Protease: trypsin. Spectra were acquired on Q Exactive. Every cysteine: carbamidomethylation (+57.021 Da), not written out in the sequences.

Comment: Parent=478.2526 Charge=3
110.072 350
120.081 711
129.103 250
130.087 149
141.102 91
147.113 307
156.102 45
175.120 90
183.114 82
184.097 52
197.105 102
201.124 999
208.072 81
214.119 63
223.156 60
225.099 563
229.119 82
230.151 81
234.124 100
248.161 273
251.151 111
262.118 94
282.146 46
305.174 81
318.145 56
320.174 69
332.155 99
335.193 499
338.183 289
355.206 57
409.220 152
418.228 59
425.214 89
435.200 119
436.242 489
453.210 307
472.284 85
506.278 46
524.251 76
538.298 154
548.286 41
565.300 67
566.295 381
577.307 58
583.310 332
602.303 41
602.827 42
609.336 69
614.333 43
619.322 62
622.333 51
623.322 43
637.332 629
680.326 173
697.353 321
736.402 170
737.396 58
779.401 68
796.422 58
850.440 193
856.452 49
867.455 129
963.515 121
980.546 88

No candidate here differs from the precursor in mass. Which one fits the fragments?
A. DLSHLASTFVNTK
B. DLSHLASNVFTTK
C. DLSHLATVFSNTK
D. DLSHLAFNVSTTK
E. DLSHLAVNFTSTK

E, namely DLSHLAVNFTSTK.

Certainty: 99%
Identified fragments: 147.113 y1, 248.161 y2, 335.193 y3, 436.242 y4, 583.310 y5, 697.353 y6, 796.422 y7, 867.455 y8, 980.546 y9, 602.827 y11^2+, 229.119 b2, 453.210 b4, 566.295 b5, 637.332 b6, 736.402 b7, 850.440 b8, 129.103 y1-H2O, 130.087 y1-NH3, 230.151 y2-H2O, 418.228 y4-H2O, 565.300 y5-H2O, 680.326 y6-NH3, 779.401 y7-NH3, 963.515 y9-NH3, 435.200 b4-H2O, 548.286 b5-H2O, 619.322 b6-H2O, 201.124 a2, 425.214 a4, 538.298 a5, 609.336 a6, 197.105 int SH-CO, 214.119 int VN, 223.156 int HL-CO, 225.099 int SH, 234.124 int NF-CO, 251.151 int HL, 262.118 int NF, 320.174 int LSH-H2O, 338.183 int LSH, 409.220 int SHLA, 110.072 H immonium, 120.081 F immonium